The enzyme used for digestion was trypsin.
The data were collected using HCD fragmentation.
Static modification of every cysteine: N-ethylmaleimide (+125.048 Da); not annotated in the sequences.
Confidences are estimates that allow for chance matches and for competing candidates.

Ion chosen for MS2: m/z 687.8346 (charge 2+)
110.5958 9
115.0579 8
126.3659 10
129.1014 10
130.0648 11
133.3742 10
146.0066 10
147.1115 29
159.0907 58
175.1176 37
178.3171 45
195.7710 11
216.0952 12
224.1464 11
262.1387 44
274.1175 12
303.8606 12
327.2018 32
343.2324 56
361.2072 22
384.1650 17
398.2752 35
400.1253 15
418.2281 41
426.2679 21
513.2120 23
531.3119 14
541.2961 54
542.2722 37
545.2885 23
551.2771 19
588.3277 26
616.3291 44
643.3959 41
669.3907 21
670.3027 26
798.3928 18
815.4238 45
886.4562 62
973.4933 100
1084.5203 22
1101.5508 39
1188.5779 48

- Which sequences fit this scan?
  WSQSAQAASDPVK
Certainty: 99%
Also possible: none

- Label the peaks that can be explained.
  129.1014 [y1-H2O]; 147.1115 [y1]; 159.0907 [Imm-W]; 216.0952 [internal SQ]; 274.1175 [b2]; 343.2324 [y3]; 384.1650 [b3-H2O]; 542.2722 [y11-H2O^2]; 545.2885 [y5]; 551.2771 [y11^2]; 616.3291 [y6]; 798.3928 [y8-NH3]; 815.4238 [y8]; 886.4562 [y9]; 973.4933 [y10]; 1084.5203 [y11-NH3]; 1101.5508 [y11]; 1188.5779 [y12]